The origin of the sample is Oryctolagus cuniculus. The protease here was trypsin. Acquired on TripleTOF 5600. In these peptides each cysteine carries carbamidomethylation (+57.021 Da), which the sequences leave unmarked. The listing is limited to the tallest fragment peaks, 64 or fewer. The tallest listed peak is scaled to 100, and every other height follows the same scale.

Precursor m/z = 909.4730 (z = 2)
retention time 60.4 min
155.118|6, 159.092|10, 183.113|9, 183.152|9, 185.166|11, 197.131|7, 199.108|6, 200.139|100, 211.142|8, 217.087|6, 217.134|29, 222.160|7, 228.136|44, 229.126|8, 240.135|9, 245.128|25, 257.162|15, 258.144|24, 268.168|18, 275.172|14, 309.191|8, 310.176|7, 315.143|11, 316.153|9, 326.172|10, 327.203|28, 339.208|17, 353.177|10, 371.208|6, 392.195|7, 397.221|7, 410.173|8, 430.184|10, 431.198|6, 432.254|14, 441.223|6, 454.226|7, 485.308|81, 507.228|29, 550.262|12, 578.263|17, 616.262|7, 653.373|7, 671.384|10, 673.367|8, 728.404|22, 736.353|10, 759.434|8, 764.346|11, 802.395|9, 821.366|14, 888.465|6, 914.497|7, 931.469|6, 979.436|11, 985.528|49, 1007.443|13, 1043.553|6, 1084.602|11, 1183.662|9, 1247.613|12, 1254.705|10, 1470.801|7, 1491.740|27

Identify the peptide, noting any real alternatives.
NLVPFFDAWGWPIQK, 0.99

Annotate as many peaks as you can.
275.172 -> y2 | 485.308 -> y4 | 671.384 -> y5 | 728.404 -> y6 | 914.497 -> y7 | 985.528 -> y8 | 1247.613 -> y10 | 1491.740 -> y12 | 228.136 -> b2 | 327.203 -> b3 | 257.162 -> y2-H2O | 258.144 -> y2-NH3 | 309.191 -> b3-H2O | 310.176 -> b3-NH3 | 200.139 -> a2 | 211.142 -> PI internal | 217.134 -> PF-CO internal | 245.128 -> PF internal | 315.143 -> AWG internal | 392.195 -> PFF internal | 397.221 -> WPI internal | 410.173 -> FFD internal | 578.263 -> PFFDA internal | 159.092 -> Imm-W

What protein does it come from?
Peptidase M60 domain-containing protein (A0A5F9CFD8), residues 871 to 885 (other genes whose proteins hold it: 2).

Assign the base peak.
At m/z 200.139: a2, corresponding to the first 2 residues (NL), charge 1+, minus CO.

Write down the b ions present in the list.
b2 and b3.